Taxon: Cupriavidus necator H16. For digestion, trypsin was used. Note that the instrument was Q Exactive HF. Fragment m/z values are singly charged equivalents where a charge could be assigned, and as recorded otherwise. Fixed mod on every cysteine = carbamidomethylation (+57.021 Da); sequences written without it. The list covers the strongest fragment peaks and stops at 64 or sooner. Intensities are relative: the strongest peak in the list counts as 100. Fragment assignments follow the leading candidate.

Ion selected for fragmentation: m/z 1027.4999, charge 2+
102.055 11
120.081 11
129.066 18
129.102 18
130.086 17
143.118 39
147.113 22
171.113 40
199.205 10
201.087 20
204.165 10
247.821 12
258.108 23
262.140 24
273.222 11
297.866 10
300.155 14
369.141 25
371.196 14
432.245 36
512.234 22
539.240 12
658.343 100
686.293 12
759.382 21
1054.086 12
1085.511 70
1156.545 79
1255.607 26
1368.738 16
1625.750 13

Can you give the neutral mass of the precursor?
M = (m/z − 1.00728) × 2 = 2052.985 Da.

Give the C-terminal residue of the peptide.
The residue is lysine (K).

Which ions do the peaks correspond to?
147.113 -> y1, 262.140 -> y2, 432.245 -> y4, 658.343 -> y6, 759.382 -> y7, 1085.511 -> y11, 1156.545 -> y12, 1255.607 -> y13, 171.113 -> b2, 300.155 -> b3, 686.293 -> b7, 129.102 -> y1-H2O, 130.086 -> y1-NH3, 539.240 -> b6-H2O, 143.118 -> a2, 129.066 -> int(GA), 201.087 -> int(AE), 258.108 -> int(EGA), 512.234 -> int(PEGLD), 102.055 -> imm E

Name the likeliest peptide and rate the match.
GLEEGAELVAGGPDTPEGLDK (confidence 99%)